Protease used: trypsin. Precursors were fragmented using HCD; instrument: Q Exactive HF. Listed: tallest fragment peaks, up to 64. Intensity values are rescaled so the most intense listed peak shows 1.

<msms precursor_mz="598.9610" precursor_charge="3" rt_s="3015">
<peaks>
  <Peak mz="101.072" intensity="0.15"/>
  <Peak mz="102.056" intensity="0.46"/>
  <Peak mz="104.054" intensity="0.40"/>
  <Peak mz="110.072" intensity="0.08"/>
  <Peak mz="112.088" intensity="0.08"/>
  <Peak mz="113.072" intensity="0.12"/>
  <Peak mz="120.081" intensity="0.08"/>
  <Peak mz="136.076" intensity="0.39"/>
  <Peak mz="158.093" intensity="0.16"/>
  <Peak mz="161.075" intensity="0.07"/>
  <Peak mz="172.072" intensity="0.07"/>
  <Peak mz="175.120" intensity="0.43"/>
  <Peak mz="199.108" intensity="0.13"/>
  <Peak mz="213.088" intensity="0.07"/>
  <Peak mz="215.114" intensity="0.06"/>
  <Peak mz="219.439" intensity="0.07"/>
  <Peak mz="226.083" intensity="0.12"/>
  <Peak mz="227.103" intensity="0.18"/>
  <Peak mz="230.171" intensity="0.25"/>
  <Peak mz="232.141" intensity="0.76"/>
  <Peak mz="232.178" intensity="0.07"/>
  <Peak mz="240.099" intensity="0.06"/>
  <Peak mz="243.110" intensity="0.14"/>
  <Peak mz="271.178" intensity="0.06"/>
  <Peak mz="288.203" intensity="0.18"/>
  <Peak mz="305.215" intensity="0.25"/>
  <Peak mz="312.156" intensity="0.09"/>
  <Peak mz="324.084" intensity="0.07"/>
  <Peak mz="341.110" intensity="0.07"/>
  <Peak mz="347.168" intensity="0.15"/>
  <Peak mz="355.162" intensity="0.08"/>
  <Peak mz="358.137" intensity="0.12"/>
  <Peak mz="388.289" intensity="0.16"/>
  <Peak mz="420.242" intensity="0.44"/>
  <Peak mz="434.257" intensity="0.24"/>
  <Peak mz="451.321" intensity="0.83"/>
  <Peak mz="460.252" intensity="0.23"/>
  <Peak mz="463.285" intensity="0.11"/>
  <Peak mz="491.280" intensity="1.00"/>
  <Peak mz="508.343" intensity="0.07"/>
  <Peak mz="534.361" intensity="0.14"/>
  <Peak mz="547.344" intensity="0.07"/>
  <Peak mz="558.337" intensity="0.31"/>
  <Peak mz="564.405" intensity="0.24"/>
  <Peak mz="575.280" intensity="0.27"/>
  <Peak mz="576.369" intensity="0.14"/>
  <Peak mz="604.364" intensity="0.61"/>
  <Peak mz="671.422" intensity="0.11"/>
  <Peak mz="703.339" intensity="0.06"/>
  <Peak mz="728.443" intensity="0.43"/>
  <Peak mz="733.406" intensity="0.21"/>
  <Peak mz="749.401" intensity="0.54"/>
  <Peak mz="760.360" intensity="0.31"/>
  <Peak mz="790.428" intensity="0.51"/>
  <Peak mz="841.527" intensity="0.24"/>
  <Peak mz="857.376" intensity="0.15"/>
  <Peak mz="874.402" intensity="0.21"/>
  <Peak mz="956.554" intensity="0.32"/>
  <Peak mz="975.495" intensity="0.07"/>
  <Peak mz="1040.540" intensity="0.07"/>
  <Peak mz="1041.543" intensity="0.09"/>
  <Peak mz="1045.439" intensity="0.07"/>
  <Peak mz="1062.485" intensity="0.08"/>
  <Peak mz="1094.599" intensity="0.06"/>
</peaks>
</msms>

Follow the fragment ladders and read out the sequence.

Precursor: m/z 598.9610; charge: 3+; neutral mass: 1793.861 Da.

From a start of water plus a proton (19.018), the y ions read from the C-terminal end:
y1 175.120: +156.102 = R
y2 232.141: +57.021 = G
y3 347.168: +115.027 = D
y4 460.252: +113.084 = L/I
y5 575.280: +115.028 = D
y6 703.339: +128.059 = Q
y7 760.360: +57.021 = G
y8 874.402: +114.042 = N
The whole peptide (MH+) lies 920.47 above the last y ion, matching a gap that this step does not resolve

Reading from the N-terminal end, the b series starts at a proton (1.007):
b1 420.242: +419.235 = D with the terminal +304.21
b2 491.280: +71.038 = A
b3 604.364: +113.084 = L/I
b4 733.406: +129.042 = E
b5 790.428: +57.022 = G

Given the precursor mass, the b ion at 790.428 and the y ion at 874.402 break bonds that are 131.05 apart: M

The peptide that matches is (tmtpro)-DAIEGMNGQDLDGR, with a calculated mass of 1793.854 Da. The mass differences alone cannot distinguish L from I.

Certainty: confident, 99%
Peak labels: 101.072 [imm(Q)], 102.056 [imm(E)], 104.054 [imm(M)], 112.088 [imm(R-NH3)], 158.093 [y1-NH3], 172.072 [int NG], 175.120 [y1], 215.114 [y2-NH3], 232.141 [y2], 305.215 [tag ion], 347.168 [y3], 420.242 [b1], 460.252 [y4], 463.285 [a2], 491.280 [b2], 575.280 [y5], 576.369 [a3], 604.364 [b3], 703.339 [y6], 733.406 [b4], 760.360 [y7], 790.428 [b5], 857.376 [y8-NH3], 874.402 [y8], 1045.439 [y10-NH3]